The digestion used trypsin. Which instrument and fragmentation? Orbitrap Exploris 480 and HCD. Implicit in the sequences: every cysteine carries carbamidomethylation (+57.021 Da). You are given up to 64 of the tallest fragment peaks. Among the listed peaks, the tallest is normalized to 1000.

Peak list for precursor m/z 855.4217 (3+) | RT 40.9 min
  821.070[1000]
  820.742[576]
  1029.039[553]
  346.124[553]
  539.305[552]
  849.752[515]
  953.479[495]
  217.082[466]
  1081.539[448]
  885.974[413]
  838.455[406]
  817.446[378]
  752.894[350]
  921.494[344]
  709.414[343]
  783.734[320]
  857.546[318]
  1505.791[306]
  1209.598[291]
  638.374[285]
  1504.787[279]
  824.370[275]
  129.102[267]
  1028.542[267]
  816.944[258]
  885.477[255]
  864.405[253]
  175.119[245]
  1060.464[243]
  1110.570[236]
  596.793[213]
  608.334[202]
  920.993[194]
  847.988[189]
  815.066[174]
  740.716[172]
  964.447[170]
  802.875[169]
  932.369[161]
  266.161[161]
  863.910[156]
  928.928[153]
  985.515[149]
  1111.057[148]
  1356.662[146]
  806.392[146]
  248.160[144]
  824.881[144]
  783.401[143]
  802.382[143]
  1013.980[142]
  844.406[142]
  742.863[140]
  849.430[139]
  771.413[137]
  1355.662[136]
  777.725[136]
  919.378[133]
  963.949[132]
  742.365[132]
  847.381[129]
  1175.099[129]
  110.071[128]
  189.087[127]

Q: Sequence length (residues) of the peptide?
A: A total of 23 residues.

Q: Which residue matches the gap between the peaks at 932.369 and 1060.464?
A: The residue matching the gap of 128.095 is lysine (K), residue mass 128.095.

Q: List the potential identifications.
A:
1) TDEYSQAHKPVVQQDEAVGHAVR, 99%

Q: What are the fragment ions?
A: 110.071 = Imm-H, 175.119 = y1, 189.087 = a2, 217.082 = b2, 266.161 = int. HK, 346.124 = b3, 539.305 = y5, 596.793 = y11-NH3++, 638.374 = y6, 709.414 = y7, 742.365 = b13++, 742.863 = b13++ 13C, 752.894 = y14++, 783.401 = y21+++, 783.734 = y21+++ 13C, 806.392 = b14++, 816.944 = y15++, 817.446 = y15++ 13C, 838.455 = y8, 849.752 = prec-NH3+++, 863.910 = b15++, 864.405 = b15++ 13C, 885.477 = y16++, 885.974 = y16++ 13C, 920.993 = y17++, 921.494 = y17++ 13C, 932.369 = b8, 953.479 = y9, 963.949 = b17++, 964.447 = b17++ 13C, 1028.542 = y19++, 1029.039 = y19++ 13C, 1060.464 = b9, 1081.539 = y10, 1209.598 = y11, 1355.662 = b12, 1356.662 = b12 13C, 1504.787 = y14, 1505.791 = y14 13C